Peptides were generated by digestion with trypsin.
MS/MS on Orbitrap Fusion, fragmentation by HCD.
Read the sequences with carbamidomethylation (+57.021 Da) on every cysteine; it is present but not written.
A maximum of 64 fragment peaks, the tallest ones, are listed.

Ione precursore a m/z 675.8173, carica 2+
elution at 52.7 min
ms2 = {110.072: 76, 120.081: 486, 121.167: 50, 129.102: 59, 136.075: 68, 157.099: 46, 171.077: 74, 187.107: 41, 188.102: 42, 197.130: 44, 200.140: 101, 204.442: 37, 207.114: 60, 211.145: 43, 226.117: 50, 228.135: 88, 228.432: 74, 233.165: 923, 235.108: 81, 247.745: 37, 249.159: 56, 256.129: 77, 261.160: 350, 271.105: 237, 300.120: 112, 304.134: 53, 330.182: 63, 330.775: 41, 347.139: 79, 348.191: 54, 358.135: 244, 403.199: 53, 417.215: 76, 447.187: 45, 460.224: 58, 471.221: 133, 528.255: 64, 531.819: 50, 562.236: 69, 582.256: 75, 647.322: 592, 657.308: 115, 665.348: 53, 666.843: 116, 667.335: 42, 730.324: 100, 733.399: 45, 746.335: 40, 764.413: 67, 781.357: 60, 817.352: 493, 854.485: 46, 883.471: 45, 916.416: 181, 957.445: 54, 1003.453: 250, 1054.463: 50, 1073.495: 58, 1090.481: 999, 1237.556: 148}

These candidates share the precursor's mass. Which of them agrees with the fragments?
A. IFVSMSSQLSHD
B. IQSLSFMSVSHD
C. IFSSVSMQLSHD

Selected: C, IFSSVSMQLSHD. b and y ion matches: 6 for A, 3 for B and 11 for C.

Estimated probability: 90%
Fragment assignments: 110.072 [immonium H]; 120.081 [immonium F]; 187.107 [SV internal]; 207.114 [FS-CO internal]; 233.165 [a2]; 235.108 [FS internal]; 261.160 [b2]; 271.105 [y2]; 330.182 [b3-H2O]; 347.139 [SMQ internal]; 348.191 [b3]; 358.135 [y3]; 417.215 [b4-H2O]; 460.224 [SMQL internal]; 471.221 [y4]; 582.256 [y5-NH3]; 730.324 [y6]; 817.352 [y7]; 916.416 [y8]; 1003.453 [y9]; 1090.481 [y10]; 1237.556 [y11]